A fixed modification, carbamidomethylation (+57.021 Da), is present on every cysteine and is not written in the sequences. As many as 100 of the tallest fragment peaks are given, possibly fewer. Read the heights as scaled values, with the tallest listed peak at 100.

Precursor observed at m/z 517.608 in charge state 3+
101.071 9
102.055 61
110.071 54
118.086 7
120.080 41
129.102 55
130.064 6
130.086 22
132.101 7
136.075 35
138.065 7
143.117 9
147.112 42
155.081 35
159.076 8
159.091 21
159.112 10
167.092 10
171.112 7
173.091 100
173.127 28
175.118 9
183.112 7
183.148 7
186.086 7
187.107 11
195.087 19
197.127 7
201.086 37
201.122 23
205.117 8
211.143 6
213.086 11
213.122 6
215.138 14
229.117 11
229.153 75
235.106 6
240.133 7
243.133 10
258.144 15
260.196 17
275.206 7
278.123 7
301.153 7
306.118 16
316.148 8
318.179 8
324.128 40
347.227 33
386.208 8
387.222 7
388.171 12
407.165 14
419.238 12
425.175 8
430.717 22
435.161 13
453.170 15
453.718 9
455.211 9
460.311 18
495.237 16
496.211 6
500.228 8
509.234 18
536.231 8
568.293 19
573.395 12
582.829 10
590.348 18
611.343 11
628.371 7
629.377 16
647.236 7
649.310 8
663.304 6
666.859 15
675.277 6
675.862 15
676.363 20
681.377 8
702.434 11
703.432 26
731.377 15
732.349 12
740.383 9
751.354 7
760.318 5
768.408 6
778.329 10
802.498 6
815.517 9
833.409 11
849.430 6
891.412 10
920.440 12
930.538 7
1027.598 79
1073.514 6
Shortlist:
  AEEGHPDIELISLK - high, 99%
Monoisotopic mass: 1549.7988 Da
Backbone bonds with an ion: 13 of 13
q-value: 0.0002
Protein match: Spectrin alpha chain, non-erythrocytic 1-like (LOC116308157, A0A6P8J9G7)
Specificity: one end was not made by the enzyme
Order not shown by the fragments: none
Assigned peaks: 147.112: y1, 260.196: y2, 347.227: y3, 460.311: y4, 573.395: y5, 702.434: y6, 815.517: y7, 930.538: y8, 1027.598: y9, 582.829: y10++, 611.343: y11++, 675.862: y12++, 740.383: y13++, 201.086: b2, 129.102: y1-H2O, 130.086: y1-NH3, 666.859: y12-H2O++, 731.377: y13-H2O++, 173.091: a2, 306.118: internal-EGH-H2O, 324.128: internal-EGH, 407.165: internal-GHPD, 453.170: internal-EEGH, 455.211: internal-PDIE, 568.293: internal-PDIEL, 681.377: internal-PDIELI, 102.055: immonium E, 110.071: immonium H, 676.363: y12++ isotope

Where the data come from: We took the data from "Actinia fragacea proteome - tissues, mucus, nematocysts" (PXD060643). Organism of origin: Actinia fragacea. Experimental condition: extract: SDT buffer protein extract, trypsin digest. Protease for the digest: trypsin. The spectra were recorded on Q Exactive HF.